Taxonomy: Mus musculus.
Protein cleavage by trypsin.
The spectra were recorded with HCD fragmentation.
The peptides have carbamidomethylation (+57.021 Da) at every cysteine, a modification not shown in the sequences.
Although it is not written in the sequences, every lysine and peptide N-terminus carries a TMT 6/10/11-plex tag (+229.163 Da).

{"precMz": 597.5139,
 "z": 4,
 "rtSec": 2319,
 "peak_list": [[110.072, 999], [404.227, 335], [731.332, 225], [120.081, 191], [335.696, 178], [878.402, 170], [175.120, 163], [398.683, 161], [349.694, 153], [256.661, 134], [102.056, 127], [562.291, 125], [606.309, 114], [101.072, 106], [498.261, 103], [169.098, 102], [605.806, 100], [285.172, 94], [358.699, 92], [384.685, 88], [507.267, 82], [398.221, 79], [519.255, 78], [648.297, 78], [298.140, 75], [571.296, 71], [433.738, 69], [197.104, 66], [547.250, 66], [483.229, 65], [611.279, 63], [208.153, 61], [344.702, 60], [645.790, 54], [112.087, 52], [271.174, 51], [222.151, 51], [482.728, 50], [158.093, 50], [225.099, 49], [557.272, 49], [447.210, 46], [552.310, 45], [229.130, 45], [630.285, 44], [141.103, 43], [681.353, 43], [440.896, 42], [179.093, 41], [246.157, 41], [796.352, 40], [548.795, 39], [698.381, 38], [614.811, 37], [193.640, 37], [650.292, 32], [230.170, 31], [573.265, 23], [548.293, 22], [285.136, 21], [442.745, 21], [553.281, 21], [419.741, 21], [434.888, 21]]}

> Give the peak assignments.
175.120 -> y1 +R, 246.157 -> y2 +A, 404.227 -> y4 +GT, 519.255 -> y5 +D, 648.297 -> y6 +E, 193.640 -> b1++ +R, 222.151 -> b2++ +G, 796.352 -> b5 +S(ph)GE, 398.683 -> b5++, 447.210 -> b6++ +P, 482.728 -> b7++ +A, 547.250 -> b8++ +E, 611.279 -> b9++ +Q, 158.093 -> y1-NH3, 229.130 -> y2-NH3, 630.285 -> y6-H2O, 731.332 -> y7-CH4SO, 878.402 -> y8-CH4SO, 256.661 -> b3-H3PO4++, 650.292 -> b4-NH3, 285.172 -> b4-H3PO4++, 698.381 -> b5-H3PO4, 349.694 -> b5-H3PO4++, 398.221 -> b6-H3PO4++, 433.738 -> b7-H3PO4++, 498.261 -> b8-H3PO4++, 562.291 -> b9-H3PO4++, 605.806 -> b10-H3PO4++, 645.790 -> b10-H2O++, 141.103 -> PA-CO internal, 169.098 -> PA internal, 197.104 -> SH-CO internal, 225.099 -> SH internal, 285.136 -> HF internal, 298.140 -> EPA internal, 101.072 -> immonium Q, 102.056 -> immonium E, 110.072 -> immonium H, 112.087 -> immonium R-NH3, 120.081 -> immonium F, 230.170 -> tag ion, 606.309 -> b10-H3PO4++ iso1

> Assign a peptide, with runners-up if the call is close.
RGS(ph)GEPAEQSHFM(ox)EDGTAR
Confidence: high

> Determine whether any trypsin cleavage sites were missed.
The chain stayed uncut after R1, which makes 1.

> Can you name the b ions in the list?
b1, b2, b5, b6, b7, b8 and b9.